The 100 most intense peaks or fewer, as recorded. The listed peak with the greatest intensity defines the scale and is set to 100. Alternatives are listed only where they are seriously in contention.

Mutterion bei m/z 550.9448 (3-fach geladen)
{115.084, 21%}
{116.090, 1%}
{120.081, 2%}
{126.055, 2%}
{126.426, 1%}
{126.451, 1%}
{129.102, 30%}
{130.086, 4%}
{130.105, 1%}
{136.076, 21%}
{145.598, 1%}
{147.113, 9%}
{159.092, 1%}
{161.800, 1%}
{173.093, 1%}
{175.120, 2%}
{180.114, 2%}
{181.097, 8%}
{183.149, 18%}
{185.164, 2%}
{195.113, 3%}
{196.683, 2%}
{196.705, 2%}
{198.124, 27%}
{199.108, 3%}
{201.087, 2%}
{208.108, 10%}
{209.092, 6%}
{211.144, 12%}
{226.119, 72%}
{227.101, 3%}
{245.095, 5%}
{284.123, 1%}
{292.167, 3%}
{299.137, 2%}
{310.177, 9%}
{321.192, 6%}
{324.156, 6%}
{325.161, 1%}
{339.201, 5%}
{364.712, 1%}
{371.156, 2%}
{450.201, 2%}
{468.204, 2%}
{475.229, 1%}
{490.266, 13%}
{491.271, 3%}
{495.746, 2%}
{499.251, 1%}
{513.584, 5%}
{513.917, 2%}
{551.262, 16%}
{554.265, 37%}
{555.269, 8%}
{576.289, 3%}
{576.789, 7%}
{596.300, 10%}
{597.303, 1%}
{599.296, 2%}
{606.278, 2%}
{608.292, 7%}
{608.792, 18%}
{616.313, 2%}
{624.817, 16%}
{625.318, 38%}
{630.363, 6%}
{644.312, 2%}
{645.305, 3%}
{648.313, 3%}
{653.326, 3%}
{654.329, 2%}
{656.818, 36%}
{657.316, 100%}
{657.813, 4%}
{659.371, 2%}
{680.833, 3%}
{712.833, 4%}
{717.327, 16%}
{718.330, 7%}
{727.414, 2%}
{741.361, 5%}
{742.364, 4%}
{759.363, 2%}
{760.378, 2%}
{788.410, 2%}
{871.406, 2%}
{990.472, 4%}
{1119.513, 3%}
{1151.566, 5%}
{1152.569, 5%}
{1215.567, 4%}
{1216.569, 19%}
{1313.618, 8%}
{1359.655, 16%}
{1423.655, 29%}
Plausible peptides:
1) LPQPPEGSKYPM[+15.9949]YK (confidence 99%)
Modifications: oxidation on M12
Chemical formula: C76H115N17O22S
Theoretical neutral mass: 1649.8123 Da
Cleavages seen: 7 of 13
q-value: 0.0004
Ions assigned: 147.113 -> y1, 310.177 -> y2, 554.265 -> y4, 717.327 -> y5, 1215.567 -> y10, 608.292 -> y10++, 656.818 -> y11++, 211.144 -> b2, 339.201 -> b3, 129.102 -> y1-H2O, 130.086 -> y1-NH3, 292.167 -> y2-H2O, 490.266 -> y4-CH4SO, 653.326 -> y5-CH4SO, 1151.566 -> y10-CH4SO, 576.289 -> y10-CH4SO++, 624.817 -> y11-CH4SO++, 648.313 -> y11-NH3++, 1423.655 -> y12-NH3, 760.378 -> y13-H2O++, 321.192 -> b3-H2O, 183.149 -> a2, 284.123 -> int PEG, 324.156 -> int PPE, 371.156 -> int PEGS, 499.251 -> int PEGSK, 596.300 -> int PPEGSK, 136.076 -> immonium Y, 130.105 -> y1-H2O isotope, 325.161 -> int PPE isotope, 491.271 -> y4-CH4SO isotope, 555.269 -> y4 isotope, 597.303 -> int PPEGSK isotope, 654.329 -> y5-CH4SO isotope, 718.330 -> y5 isotope, 1152.569 -> y10-CH4SO isotope

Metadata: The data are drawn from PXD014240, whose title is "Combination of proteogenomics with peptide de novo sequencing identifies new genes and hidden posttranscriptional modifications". Derived from Sordaria macrospora. The sample: strain: R19027 (wild type); genotype: wild type; genome: PRJNA391581; material: mycelium; time: 7 days; medium: BMM liquid medium; method: trypsin digestion, pH 8. The proteins were cleaved with trypsin.